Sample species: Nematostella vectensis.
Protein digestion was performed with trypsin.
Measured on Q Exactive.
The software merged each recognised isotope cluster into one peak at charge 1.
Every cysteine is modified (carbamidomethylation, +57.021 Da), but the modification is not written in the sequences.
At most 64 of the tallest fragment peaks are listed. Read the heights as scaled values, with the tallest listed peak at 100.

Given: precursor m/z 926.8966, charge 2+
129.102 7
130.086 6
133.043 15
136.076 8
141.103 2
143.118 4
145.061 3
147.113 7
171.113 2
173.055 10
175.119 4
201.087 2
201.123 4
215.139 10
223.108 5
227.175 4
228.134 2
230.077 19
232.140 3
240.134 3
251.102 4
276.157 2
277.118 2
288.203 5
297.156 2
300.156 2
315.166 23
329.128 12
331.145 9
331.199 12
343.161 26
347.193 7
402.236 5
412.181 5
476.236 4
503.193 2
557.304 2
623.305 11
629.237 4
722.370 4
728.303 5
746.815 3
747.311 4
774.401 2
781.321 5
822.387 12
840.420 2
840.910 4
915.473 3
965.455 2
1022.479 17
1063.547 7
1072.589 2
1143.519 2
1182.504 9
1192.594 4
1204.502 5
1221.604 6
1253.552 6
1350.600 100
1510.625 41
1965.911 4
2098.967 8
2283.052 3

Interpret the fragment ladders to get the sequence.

Precursor m/z 926.8966, charge 2+, neutral mass 1851.779 Da.

y fragments, read from the C-terminus, starting with one water and one proton (19.018):
y1 147.113: +128.095 = K
y2 276.157: +129.044 = E
y3 347.193: +71.036 = A
y4 476.236: +129.043 = E
y5 623.305: +147.069 = F
y6 722.370: +99.065 = V
y8 965.455: +243.085 = a gap consistent with D + Q, or E + N, or G + W
y9 1022.479: +57.024 = G
y10 1182.504: +160.025 = C(+57.02)
y11 1253.552: +71.048 = A
y12 1350.600: +97.048 = P
y13 1510.625: +160.025 = C(+57.02)
Beyond the last y ion, up to the whole peptide (MH+): 342.16 = a gap consistent with R + W

b series, N-terminal end first, starting from the mass of a proton (1.007):
b 173.055: +172.048 = a gap consistent with D + G
b 230.077: +57.022 = G
b 343.161: +113.084 = L/I
b 503.193: +160.032 = C(+57.02)

So far the sequence reads [gap 172.048]GLCPACG[gap 243.085]VFEAEK, with masses in place of the unread parts. Leu and Ile weigh the same, so both are written L.

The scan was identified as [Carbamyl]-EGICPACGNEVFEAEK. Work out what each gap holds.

The gap of 172.048 is [Carbamyl]-E, calculated 172.048.
The gap of 243.085 is NE, calculated 243.086.
Total: 1851.777 Da calculated, 1851.779 Da from the precursor.

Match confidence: 0.90
Annotated peaks: 129.10 y1-H2O, 130.09 y1-NH3, 133.04 imm(C(cam)), 143.12 int. GI-CO, 145.06 a1, 147.11 y1, 171.11 int. GI, 173.06 b1, 201.09 int. EA, 230.08 b2, 276.16 y2, 277.12 int. FE, 315.17 a3, 329.13 int. CPA, 331.15 int. GIC, 343.16 b3, 347.19 y3, 476.24 y4, 503.19 b4, 623.31 y5, 629.24 int. PACGNE, 722.37 y6, 746.82 y13-H2O 2+, 747.31 y13-NH3 2+, 965.46 y8, 1022.48 y9, 1182.50 y10, 1253.55 y11, 1350.60 y12, 1510.63 y13